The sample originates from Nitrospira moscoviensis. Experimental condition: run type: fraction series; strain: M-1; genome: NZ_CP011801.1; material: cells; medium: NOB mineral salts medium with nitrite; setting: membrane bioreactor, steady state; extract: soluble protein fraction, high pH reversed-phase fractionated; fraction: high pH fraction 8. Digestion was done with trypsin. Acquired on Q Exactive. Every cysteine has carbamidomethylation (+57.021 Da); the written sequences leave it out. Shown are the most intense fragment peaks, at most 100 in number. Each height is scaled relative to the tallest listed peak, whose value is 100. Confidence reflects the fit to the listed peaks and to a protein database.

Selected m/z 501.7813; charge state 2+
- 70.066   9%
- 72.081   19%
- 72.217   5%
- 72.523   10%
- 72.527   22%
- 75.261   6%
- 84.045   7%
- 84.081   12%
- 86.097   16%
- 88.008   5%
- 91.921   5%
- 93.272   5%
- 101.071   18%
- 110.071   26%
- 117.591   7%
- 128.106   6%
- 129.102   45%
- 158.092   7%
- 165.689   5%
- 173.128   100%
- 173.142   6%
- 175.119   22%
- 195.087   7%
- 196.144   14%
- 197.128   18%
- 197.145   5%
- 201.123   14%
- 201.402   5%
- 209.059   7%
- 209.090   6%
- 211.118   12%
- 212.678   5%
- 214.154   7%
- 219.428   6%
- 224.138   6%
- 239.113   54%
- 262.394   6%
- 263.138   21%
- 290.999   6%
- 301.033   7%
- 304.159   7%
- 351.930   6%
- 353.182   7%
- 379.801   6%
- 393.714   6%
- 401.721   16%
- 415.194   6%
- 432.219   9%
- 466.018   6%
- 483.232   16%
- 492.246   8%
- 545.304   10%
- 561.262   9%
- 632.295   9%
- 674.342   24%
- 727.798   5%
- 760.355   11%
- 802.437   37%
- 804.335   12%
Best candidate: TVKEQIER
Confidence in the match: firm
PTMs: none; Chemical formula: C42H75N13O15; Monoisotopic mass: 1001.5506 Da; Precursor mass error: -2.5 ppm; Share of listed intensity explained: 40%; Species: Nitrospira moscoviensis; Order not fixed by the main ion series: T1-V2, Q5-I6
Fragment annotation: 72.081 (V immonium); 84.045 (E-H2O immonium); 84.081 (K-NH3 immonium); 86.097 (L/I immonium); 101.071 (Q immonium); 158.092 (y1-NH3); 173.128 (a2); 175.119 (y1); 201.123 (b2); 304.159 (y2); 401.721 (y6 2+); 545.304 (y4); 674.342 (y5); 802.437 (y6)